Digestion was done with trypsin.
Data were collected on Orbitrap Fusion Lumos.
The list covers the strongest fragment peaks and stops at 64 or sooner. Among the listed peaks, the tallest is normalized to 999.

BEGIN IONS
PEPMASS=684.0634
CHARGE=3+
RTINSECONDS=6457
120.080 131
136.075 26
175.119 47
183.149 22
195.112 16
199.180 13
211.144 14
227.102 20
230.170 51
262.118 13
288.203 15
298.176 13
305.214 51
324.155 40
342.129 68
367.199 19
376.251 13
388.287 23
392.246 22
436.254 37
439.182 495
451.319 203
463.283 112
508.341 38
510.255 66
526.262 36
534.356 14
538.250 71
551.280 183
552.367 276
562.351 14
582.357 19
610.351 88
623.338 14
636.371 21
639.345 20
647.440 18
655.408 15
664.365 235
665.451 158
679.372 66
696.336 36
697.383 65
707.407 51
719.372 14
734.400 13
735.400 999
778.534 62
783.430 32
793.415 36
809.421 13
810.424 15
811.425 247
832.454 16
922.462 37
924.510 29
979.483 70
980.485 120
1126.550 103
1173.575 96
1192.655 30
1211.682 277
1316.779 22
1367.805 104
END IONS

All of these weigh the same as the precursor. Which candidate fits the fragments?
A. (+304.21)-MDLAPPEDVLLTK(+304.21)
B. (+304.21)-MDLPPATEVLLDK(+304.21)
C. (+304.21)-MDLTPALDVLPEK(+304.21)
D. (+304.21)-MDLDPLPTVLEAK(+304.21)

Answer: A

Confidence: high
Peak annotations:
* 451.319 = y1
* 552.367 = y2
* 665.451 = y3
* 778.534 = y4
* 436.254 = b1
* 551.280 = b2
* 664.365 = b3
* 735.400 = b4
* 832.454 = b5
* 1173.575 = b8
* 534.356 = y2-H2O
* 647.440 = y3-H2O
* 636.371 = a3
* 707.407 = a4
* 195.112 = int(PP)
* 227.102 = int(PE)
* 324.155 = int(PPE)
* 342.129 = int(PED)
* 439.182 = int(PPED)
* 538.250 = int(PPEDV)
* 305.214 = tag ion